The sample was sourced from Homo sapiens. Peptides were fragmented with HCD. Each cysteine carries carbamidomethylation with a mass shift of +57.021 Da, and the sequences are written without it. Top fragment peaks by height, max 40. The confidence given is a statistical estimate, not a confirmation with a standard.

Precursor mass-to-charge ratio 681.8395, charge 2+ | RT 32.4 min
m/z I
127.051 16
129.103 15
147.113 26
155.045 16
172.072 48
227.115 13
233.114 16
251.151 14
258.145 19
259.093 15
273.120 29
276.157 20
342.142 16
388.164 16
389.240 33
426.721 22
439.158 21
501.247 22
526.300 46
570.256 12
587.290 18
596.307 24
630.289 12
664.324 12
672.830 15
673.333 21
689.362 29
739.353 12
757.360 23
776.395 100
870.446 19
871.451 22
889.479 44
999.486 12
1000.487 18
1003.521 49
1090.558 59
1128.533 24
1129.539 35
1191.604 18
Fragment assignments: y1 = 147.113, y2 = 276.157, y3 = 389.240, y4 = 526.300, y5 = 689.362, y6 = 776.395, y7 = 889.479, y8 = 1003.521, y9 = 1090.558, y10 = 1191.604, y10^2 = 596.307, b2 = 172.072, b3 = 273.120, y1-18 = 129.103, y2-18 = 258.145, b2-17 = 155.045, b4-18 = 342.142, b6-17 = 570.256, p-18^2 = 672.830, internal-HL = 251.151, internal-SYH = 388.164, internal-LSYH = 501.247, p-18^2 isotope = 673.333
Candidate: GNTSNLSYHLEK
Assignment confidence: high, 99%
Modifications: none; Chemical formula: C58H91N17O21; Monoisotopic mass: 1361.6575 Da; Share of listed intensity explained: 69%; Order not shown by the fragments: G1-N2